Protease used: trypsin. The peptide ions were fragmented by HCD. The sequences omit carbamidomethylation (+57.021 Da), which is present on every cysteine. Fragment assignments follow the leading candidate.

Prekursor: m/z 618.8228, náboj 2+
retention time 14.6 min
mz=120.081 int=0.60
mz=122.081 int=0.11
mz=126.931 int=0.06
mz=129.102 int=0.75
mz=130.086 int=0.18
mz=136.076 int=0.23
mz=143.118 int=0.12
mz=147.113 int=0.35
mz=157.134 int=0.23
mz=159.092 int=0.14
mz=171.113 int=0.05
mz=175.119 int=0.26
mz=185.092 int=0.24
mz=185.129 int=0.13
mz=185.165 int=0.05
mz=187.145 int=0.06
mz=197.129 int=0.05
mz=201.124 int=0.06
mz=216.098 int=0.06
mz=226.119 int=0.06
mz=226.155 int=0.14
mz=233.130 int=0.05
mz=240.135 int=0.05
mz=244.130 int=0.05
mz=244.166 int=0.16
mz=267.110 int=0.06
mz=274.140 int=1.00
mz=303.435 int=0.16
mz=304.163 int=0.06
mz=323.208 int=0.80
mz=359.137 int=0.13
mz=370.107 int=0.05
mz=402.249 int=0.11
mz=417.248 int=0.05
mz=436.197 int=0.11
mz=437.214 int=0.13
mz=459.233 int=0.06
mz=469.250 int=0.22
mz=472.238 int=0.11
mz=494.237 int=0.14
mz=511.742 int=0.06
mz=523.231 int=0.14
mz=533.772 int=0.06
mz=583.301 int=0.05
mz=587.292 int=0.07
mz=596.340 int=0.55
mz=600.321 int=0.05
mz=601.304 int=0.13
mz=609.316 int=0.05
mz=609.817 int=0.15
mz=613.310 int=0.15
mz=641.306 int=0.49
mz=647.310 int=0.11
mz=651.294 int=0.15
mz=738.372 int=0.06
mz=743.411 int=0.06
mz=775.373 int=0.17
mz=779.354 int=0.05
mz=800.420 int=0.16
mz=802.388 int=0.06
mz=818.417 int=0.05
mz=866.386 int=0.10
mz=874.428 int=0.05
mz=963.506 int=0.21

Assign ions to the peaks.
120.08 [imm. F] | 143.12 [a2] | 171.11 [b2] | 274.14 [y3] | 323.21 [int(PPK)] | 437.21 [b4] | 469.25 [y9 2+] | 494.24 [b5] | 533.77 [y10 2+] | 583.30 [y11 2+] | 596.34 [y6] | 609.82 [prec-H2O 2+] | 613.31 [a6] | 641.31 [b6] | 743.41 [y7] | 963.51 [b9]

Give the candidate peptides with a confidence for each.
1. AVEHGFPPKPSA [high]

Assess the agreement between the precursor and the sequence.
Taking 618.8222 as the calculated m/z, the error equals +0.9 ppm.

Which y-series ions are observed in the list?
y3, y6, y7, y9, y10 and y11.

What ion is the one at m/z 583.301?
That's y11 2+ at m/z 583.301, in other words the last 11 residues (VEHGFPPKPSA), charge 2+.